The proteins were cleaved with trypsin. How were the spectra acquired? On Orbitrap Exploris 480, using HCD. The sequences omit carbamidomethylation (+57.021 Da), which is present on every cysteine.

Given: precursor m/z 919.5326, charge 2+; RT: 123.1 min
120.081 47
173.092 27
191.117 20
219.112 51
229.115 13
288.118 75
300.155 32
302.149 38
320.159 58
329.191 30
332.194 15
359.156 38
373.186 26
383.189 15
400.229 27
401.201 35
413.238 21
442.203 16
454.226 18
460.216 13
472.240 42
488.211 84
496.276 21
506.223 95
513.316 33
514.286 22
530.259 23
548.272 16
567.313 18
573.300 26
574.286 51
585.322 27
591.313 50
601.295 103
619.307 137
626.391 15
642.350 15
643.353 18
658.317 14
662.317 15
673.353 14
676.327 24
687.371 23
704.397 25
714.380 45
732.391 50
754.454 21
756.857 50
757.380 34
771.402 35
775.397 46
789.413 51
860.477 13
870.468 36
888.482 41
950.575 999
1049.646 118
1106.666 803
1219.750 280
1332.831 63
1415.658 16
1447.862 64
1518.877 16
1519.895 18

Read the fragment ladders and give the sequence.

The precursor appears at m/z 919.5326 with charge 2+; its neutral mass is 1837.051 Da.

y ladder from the C-terminus, baseline water + proton = 19.018:
y? 329.191: +310.173 = a gap that this step does not resolve
y? 400.229: +71.038 = A
y? 513.316: +113.087 = L/I
y? 626.391: +113.075 = L/I
y? 754.454: +128.063 = Q
y? 950.575: +196.121 = a gap that fits P + V (order open)
y? 1049.646: +99.071 = V
y? 1106.666: +57.020 = G
y? 1219.750: +113.084 = L/I
y? 1332.831: +113.081 = L/I
y? 1447.862: +115.031 = D
Going from the last y ion to the whole peptide (MH+): 390.20 = a gap that this step does not resolve

b series, N-terminal residue first, counted from a proton (1.007):
b2 219.112: +218.105 = a gap that fits A + F (order open)
b3 320.159: +101.047 = T
b? 506.223: +186.064 = a gap that fits W, or A + D, or E + G (order open)
b? 619.307: +113.084 = L/I
b? 732.391: +113.084 = L/I
b? 789.413: +57.022 = G
b? 888.482: +99.069 = V

b 320.159 plus y 1447.862 differs from the neutral mass plus two protons by 71.04 = A

From these steps alone: [218.105 Da]TADLLGV[196.121 Da]QLLA[310.173 Da]. Read L as L or I.

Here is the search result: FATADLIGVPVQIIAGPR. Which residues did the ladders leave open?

Gap 218.105 -> FA (218.106)
Gap 196.121 -> PV (196.121)
Gap 310.173 -> GPR (310.175)
Total: 1837.046 Da calculated, 1837.051 Da from the precursor.

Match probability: 0.99
Ion assignments: [(329.191, "y3"), (400.229, "y4"), (513.316, "y5"), (626.391, "y6"), (754.454, "y7"), (950.575, "y9"), (1049.646, "y10"), (1106.666, "y11"), (1219.750, "y12"), (1332.831, "y13"), (1447.862, "y14"), (219.112, "b2"), (320.159, "b3"), (506.223, "b5"), (619.307, "b6"), (732.391, "b7"), (789.413, "b8"), (888.482, "b9"), (302.149, "b3-H2O"), (373.186, "b4-H2O"), (488.211, "b5-H2O"), (601.295, "b6-H2O"), (714.380, "b7-H2O"), (771.402, "b8-H2O"), (870.468, "b9-H2O"), (191.117, "a2"), (591.313, "a6"), (704.397, "a7"), (173.092, "int AT"), (229.115, "int DL"), (288.118, "int TAD"), (300.155, "int ADL"), (359.156, "int ATAD"), (401.201, "int TADL"), (413.238, "int ADLI"), (120.081, "immonium F")]